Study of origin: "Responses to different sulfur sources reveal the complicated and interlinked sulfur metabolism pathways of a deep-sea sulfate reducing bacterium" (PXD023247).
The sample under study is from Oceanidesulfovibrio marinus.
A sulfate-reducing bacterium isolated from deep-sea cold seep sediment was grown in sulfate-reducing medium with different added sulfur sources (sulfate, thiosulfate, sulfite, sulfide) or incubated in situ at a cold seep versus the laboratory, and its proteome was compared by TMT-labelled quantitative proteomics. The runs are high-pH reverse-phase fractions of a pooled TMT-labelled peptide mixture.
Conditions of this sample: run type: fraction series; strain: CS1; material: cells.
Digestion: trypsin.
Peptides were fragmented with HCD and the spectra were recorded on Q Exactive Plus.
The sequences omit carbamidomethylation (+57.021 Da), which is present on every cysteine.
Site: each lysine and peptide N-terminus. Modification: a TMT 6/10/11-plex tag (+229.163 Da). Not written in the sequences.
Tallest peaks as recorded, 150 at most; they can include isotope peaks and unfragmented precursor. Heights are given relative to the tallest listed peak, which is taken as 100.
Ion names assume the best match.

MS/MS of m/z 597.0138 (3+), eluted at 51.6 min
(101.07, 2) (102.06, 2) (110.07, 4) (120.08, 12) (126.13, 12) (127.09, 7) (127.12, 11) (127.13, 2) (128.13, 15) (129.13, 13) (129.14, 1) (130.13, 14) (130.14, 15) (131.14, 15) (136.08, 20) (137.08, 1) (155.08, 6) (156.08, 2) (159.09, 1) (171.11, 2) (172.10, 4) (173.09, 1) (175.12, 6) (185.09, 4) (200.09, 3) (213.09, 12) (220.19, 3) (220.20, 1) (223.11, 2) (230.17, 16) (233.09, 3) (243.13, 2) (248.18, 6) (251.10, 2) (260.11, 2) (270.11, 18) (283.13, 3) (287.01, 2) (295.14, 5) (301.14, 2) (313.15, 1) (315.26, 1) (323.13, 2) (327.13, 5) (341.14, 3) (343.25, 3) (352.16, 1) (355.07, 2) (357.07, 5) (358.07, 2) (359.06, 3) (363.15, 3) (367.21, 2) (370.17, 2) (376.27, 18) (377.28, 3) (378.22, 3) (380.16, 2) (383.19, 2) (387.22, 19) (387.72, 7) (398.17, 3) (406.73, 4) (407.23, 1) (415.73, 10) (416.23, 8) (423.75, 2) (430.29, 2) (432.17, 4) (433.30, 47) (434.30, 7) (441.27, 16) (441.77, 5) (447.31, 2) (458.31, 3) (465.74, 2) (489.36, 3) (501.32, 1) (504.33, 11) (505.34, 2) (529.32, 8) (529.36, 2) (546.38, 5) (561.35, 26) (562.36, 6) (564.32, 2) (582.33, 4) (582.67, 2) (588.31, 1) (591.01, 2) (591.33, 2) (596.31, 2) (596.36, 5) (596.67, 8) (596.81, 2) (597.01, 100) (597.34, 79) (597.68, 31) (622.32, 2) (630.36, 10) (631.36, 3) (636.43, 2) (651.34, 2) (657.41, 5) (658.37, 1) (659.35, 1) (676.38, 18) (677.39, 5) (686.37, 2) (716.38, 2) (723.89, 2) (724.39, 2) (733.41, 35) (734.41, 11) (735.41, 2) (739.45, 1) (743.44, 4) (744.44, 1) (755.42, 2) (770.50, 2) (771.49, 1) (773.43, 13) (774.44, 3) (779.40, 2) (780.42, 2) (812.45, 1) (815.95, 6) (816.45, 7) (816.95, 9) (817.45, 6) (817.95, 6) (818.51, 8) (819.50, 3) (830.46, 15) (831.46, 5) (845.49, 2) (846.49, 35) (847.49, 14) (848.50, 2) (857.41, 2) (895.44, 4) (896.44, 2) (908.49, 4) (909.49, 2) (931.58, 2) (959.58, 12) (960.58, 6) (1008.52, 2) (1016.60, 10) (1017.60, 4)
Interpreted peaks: 597.01 is precursor+++, 597.34 is precursor+++ iso1, 433.30 is y2, 733.41 is b5, 846.49 is b6, 597.68 is precursor+++ iso2, 561.35 is y4, 387.22 is y6++, 376.27 is y1, 270.11 is int GPN(deam), 676.38 is b4, 230.17 is whole tag, 130.14 is reporter, 131.14 is reporter, 830.46 is y7, 128.13 is reporter, 847.49 is b6 iso1, 130.13 is reporter, 129.13 is reporter, 773.43 is y6, 120.08 is F immonium, 126.13 is reporter, 213.09 is int PN(deam), 959.58 is b7, 127.12 is reporter, 734.41 is b5 iso1, 504.33 is y3, 1016.60 is b8, 415.73 is y7++, 416.23 is y7++ iso1, 529.32 is b3, 387.72 is y6++ iso1, 127.09 is int GP-CO, 434.30 is y2 iso1, 155.08 is int GP, 562.36 is y4 iso1, 960.58 is b7 iso1, 831.46 is y7 iso1, 677.39 is b4 iso1, 327.13 is int GPN(deam)G, 185.09 is int PN(deam)-CO, 1017.60 is b8 iso1, 774.44 is y6 iso1, 341.14 is int PN(deam)GA, 377.28 is y1 iso1, 398.17 is int PN(deam)GAG, 848.50 is b6 iso2, 591.01 is precursor-H2O+++, 591.33 is precursor-NH3+++, 505.34 is y3 iso1, 171.11 is int GL, 735.41 is b5 iso2, 931.58 is a7, 243.13 is int EL, 102.06 is E immonium, 383.19 is int LGPN(deam), 127.13 is reporter, 658.37 is b4-H2O, 129.14 is reporter, 501.32 is a3
Candidate peptides:
#1 GELFGLLGPN(deam)GAGK (prob. 80%)
#2 GEIFGLLGPN(deam)GAGK (prob. 20%)
Mass alone cannot separate the I and L versions.